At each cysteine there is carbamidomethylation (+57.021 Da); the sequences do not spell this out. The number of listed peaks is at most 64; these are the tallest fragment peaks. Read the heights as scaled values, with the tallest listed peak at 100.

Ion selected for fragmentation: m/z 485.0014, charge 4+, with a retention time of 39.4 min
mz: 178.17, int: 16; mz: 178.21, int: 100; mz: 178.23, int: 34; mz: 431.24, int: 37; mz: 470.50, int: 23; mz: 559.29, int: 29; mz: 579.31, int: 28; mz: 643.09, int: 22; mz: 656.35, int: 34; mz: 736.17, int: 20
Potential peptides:
#1 ERVEEK[GG]EGIPPQQQR (60%)
#2 other (40%)
Ion assignments: [(431.24, "y3"), (559.29, "y4"), (656.35, "y5")]

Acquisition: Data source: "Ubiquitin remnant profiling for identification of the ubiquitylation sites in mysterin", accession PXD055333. Species of origin: Homo sapiens. The proteins were cleaved with trypsin. Measured on Orbitrap Fusion Lumos (HCD).